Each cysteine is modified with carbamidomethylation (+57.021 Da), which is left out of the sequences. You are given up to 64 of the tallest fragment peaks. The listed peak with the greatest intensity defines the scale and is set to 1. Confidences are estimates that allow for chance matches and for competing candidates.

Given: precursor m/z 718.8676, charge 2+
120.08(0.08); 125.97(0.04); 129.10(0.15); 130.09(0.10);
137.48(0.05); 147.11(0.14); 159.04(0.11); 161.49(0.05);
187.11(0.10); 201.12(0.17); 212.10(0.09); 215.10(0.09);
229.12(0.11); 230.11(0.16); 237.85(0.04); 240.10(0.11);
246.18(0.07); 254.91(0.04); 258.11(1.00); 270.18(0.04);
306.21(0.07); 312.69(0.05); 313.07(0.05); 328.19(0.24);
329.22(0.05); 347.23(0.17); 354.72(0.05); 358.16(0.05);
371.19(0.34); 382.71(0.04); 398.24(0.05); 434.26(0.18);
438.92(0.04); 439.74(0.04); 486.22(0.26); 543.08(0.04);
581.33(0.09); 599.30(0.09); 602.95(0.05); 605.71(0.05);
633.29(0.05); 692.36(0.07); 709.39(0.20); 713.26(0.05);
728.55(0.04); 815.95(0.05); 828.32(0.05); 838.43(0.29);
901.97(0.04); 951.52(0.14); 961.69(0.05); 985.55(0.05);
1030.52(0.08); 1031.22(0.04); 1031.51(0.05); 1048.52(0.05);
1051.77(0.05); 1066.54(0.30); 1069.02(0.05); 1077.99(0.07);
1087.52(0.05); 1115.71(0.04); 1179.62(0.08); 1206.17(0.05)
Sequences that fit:
* [+43.0058]-DVLDIEQFSTVK: 0.99
Modifications: carbamylation on the N-terminus | Backbone bonds with an ion: 11 of 11 | Order not shown by the fragments: none
Identified fragments: imm F at 120.08, y1-H2O at 129.10, y1-NH3 at 130.09, y1 at 147.11, b1 at 159.04, internal-TV at 201.12, internal-LD at 229.12, a2 at 230.11, b2-H2O at 240.10, y2 at 246.18, b2 at 258.11, internal-VLD at 328.19, y3-H2O at 329.22, y3 at 347.23, internal-DIE at 358.16, b3 at 371.19, y4 at 434.26, b4 at 486.22, y5 at 581.33, b5 at 599.30, y6-NH3 at 692.36, y6 at 709.39, y7 at 838.43, y8 at 951.52, y9-H2O at 1048.52, y9 at 1066.54, y10 at 1179.62

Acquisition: Organism(s): Homo sapiens. Conditions of this sample: clinical group: histologically normal; time: adult; material: CD4+ T cells; extract: basic reversed-phase peptide fractionation; method: basic reversed-phase fractionation, LTQ Orbitrap Elite; fraction: 06. Protein digestion was performed with trypsin. The technique used to fragment the peptides was HCD.